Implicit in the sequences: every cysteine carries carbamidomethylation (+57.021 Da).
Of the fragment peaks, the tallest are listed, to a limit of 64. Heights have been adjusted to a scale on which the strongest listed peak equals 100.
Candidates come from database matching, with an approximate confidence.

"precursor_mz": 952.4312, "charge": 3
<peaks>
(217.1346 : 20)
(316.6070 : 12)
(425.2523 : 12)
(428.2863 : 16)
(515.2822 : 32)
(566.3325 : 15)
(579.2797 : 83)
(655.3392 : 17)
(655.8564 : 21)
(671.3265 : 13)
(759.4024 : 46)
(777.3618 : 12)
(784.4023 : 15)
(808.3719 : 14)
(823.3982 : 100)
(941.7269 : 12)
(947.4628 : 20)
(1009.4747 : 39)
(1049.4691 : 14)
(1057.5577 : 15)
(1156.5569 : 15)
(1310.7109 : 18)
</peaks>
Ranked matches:
* IAGPGGISMYM(ox)TADQSSYWPFPSTM(ox)K - toss-up
Observed mass: 2854.272 Da
Explained peaks:
823.40: y7
579.28: y5
759.40: y7-CH4SO
1009.47: y8
515.28: y5-CH4SO
947.46: b10
566.33: b7
784.40: b9

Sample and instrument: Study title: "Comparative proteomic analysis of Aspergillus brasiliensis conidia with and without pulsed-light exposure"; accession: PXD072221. Material from Aspergillus brasiliensis CBS 101740 was analysed. Sample details: strain: CBS 101740; material: conidia; treatment: untreated control; dose: 0 J/cm2. Proteolysis was carried out with trypsin. The experiment used Q Exactive HF as its mass spectrometer.